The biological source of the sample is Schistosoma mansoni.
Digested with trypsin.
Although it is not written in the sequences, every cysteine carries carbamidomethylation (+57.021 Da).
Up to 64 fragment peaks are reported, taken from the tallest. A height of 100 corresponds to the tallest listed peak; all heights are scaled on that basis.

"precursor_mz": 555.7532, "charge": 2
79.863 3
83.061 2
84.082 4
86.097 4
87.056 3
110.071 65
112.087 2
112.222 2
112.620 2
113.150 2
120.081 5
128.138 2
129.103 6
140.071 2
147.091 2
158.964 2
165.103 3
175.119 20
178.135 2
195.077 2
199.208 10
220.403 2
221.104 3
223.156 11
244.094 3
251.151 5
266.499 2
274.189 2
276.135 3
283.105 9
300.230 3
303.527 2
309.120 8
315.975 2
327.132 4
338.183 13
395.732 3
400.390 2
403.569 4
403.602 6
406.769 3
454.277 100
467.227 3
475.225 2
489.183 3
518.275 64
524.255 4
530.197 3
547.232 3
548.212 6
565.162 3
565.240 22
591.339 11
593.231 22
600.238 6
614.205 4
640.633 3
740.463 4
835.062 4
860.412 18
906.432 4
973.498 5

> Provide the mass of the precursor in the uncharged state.
Evaluating 2 × (m/z − 1.00728) gives 1109.492 Da.

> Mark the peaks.
175.12 is y1 +R, 274.19 is y2 +V, 518.28 is y4 +PM(ox), 327.13 is b3 +(pyro)-QTN, 593.23 is b5 +EH, 454.28 is y4-64, 591.34 is y5-64, 195.08 is b2-18, 309.12 is b3-18, 565.24 is a5, 87.06 is Imm-N, 110.07 is Imm-H, 112.09 is Imm-R-17

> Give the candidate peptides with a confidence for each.
- (pyro)-QTNEHPM(ox)VR	strong

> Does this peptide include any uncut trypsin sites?
No missed sites.

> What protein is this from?
Deoxyhypusine hydroxylase (dohh, G4VSX8), residues 272 to 280.

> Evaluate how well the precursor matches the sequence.
Theory gives m/z 555.7535; the error is then -0.5 ppm.

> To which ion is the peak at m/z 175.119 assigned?
Identity of m/z 175.119: y1 - the last residue (R), charge 1+.